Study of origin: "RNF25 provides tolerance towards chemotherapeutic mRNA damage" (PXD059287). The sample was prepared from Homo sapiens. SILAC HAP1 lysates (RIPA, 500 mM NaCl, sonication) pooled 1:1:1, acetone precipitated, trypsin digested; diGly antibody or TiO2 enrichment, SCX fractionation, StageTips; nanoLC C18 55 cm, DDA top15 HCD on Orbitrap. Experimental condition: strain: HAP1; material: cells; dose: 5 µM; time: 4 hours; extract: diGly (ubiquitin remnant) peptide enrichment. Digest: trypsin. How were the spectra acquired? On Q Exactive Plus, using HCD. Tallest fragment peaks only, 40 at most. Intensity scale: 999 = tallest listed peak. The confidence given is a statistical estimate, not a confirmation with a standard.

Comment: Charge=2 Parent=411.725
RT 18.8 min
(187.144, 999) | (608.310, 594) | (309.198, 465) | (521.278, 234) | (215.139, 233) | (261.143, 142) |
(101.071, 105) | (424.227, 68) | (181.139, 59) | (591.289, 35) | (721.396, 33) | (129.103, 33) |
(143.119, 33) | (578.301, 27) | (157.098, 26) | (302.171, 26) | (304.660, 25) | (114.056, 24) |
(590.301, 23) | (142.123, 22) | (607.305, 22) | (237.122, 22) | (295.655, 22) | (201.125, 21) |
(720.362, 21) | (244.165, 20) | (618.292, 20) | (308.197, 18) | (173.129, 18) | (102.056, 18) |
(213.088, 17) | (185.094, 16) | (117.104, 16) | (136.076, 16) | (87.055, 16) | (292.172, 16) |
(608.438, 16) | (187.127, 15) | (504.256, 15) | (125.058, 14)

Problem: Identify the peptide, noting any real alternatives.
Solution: TLSPDQR[+6.0201], firm

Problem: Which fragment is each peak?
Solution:
* 187.144 = a(2)
* 608.310 = y(5)
* 309.198 = y(2)
* 521.278 = y(4)
* 215.139 = b(2)
* 261.143 = y(4)++
* 101.071 = imm(Q)
* 424.227 = y(3)
* 181.139 = y(1)
* 591.289 = y(5)-NH3
* 721.396 = y(6)
* 157.098 = internal SP-CO
* 302.171 = b(3)
* 304.660 = y(5)++
* 590.301 = y(5)-H2O
* 295.655 = y(5)-H2O++
* 201.125 = internal LS
* 173.129 = internal LS-CO
* 213.088 = internal PD
* 185.094 = internal SP
* 292.172 = y(2)-NH3
* 504.256 = y(4)-NH3